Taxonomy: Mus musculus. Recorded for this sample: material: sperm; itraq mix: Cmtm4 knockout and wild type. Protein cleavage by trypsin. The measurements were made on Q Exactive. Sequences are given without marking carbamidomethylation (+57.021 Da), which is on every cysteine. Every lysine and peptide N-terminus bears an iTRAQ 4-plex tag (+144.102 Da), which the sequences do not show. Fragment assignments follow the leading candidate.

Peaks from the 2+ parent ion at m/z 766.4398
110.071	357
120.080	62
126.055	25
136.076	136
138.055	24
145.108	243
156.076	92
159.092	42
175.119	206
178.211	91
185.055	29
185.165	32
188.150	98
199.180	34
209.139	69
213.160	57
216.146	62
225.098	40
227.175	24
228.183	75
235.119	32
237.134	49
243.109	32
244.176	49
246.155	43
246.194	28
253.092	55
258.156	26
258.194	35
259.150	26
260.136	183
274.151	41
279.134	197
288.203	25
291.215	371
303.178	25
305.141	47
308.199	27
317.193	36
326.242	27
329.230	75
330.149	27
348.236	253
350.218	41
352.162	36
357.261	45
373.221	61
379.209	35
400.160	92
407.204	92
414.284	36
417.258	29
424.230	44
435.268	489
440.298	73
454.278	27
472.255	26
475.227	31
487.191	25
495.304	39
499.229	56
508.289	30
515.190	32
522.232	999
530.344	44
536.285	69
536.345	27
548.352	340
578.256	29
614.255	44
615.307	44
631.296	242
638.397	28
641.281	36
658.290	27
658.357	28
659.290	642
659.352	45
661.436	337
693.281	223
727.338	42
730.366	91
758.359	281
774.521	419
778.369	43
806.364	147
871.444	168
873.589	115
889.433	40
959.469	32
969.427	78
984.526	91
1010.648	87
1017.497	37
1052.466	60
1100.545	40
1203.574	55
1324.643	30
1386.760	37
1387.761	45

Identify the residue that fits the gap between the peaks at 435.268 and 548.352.
The residue mass of leucine or isoleucine (L/I) is 113.084, which matches the gap of 113.084.

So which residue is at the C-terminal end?
Lysine, i.e. K.

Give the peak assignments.
| m/z | ion |
|---|---|
| 291.215 | y1 |
| 348.236 | y2 |
| 435.268 | y3 |
| 548.352 | y4 |
| 661.436 | y5 |
| 774.521 | y6 |
| 873.589 | y7 |
| 1010.648 | y8 |
| 260.136 | b1 |
| 407.204 | b2 |
| 522.232 | b3 |
| 659.290 | b4 |
| 758.359 | b5 |
| 871.444 | b6 |
| 984.526 | b7 |
| 417.258 | y3-H2O |
| 530.344 | y4-H2O |
| 641.281 | b4-H2O |
| 379.209 | a2 |
| 631.296 | a4 |
| 730.366 | a5 |
| 185.165 | VI-CO internal |
| 199.180 | IL-CO internal |
| 209.139 | HV-CO internal |
| 213.160 | VI internal |
| 225.098 | DH-CO internal |
| 227.175 | IL internal |
| 237.134 | HV internal |
| 253.092 | DH internal |
| 326.242 | VIL internal |
| 350.218 | HVI internal |
| 352.162 | DHV internal |
| 400.160 | FDH internal |
| 499.229 | FDHV internal |
| 110.071 | H immonium |
| 120.080 | F immonium |
| 145.108 | tag ion |

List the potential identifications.
DFDHVILLSGK (prob. 99%)

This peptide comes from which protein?
Disintegrin and metalloproteinase domain-containing protein 7 (Adam7, O35227), residues 284 to 294.

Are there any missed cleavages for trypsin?
Zero.